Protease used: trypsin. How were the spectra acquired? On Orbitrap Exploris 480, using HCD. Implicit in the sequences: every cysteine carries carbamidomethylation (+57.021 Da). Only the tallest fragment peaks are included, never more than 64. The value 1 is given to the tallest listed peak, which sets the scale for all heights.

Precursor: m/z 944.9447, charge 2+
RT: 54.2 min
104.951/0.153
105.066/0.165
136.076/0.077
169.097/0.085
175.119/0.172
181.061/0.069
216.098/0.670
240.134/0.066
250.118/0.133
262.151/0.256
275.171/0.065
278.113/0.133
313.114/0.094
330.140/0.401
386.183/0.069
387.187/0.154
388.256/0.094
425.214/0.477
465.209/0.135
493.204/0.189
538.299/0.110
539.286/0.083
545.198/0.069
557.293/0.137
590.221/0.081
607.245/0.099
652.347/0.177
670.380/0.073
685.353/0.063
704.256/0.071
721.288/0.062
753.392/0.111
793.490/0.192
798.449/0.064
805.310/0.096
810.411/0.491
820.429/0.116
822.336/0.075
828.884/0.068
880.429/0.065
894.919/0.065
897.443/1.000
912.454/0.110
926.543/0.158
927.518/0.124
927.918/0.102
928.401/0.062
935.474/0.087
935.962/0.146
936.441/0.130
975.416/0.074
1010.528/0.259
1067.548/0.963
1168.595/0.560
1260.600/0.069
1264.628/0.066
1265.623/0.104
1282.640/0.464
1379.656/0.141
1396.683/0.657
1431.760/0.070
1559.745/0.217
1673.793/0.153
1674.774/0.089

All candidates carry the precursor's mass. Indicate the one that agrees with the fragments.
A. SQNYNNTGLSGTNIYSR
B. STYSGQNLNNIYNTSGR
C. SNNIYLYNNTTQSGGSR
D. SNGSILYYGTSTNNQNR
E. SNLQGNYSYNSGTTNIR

Choice A, SQNYNNTGLSGTNIYSR. Matching the b and y ions to the spectrum gives 21 for A, 3 for B, 2 for C, 1 for D and 1 for E.

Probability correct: 0.99
Identified fragments:
897.443	y8
1067.548	y10
216.098	b2
1396.683	y13
1168.595	y11
810.411	y7
425.214	y3
1282.640	y12
330.140	b3
1010.528	y9
262.151	y2
1559.745	y14
493.204	b4
652.347	y5
175.119	y1
1673.793	y15
1379.656	y13-NH3
465.209	a4
278.113	int(NY)
250.118	int(NY-CO)
753.392	y6
538.299	y4
1265.623	y12-NH3
607.245	b5
805.310	b7-NH3
313.114	b3-NH3
590.221	b5-NH3
136.076	immonium Y
822.336	b7
975.416	b9-NH3
704.256	b6-NH3
828.884	y15-NH3^2
1264.628	y12-H2O
721.288	b6